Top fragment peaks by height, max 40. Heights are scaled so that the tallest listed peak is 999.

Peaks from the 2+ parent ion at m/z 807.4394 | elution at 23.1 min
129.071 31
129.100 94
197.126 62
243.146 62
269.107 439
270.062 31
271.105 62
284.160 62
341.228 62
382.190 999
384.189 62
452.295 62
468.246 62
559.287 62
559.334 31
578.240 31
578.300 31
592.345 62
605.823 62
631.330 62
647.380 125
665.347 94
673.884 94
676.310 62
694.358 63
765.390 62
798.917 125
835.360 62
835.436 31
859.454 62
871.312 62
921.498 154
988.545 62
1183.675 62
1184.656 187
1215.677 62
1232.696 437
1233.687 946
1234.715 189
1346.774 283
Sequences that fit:
  MHIPTLPGVTPEPPK, 0.60
Fragment annotation: b2 = 269.107 | b3 = 382.190 | precursor-NH3 2+ = 798.917 | y9 = 921.498 | y12-NH3 = 1215.677 | y12 = 1232.696

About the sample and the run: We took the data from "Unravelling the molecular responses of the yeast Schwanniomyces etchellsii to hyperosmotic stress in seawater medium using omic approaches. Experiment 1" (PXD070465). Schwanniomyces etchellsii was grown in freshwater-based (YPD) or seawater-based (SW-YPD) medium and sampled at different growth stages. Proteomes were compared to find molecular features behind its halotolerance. Conditions of this sample: organism: Schwanniomyces etchellsii; strain: CECT 11406; material: yeast cells. Enzyme used for proteolysis: trypsin. Measured on TripleTOF 6600+.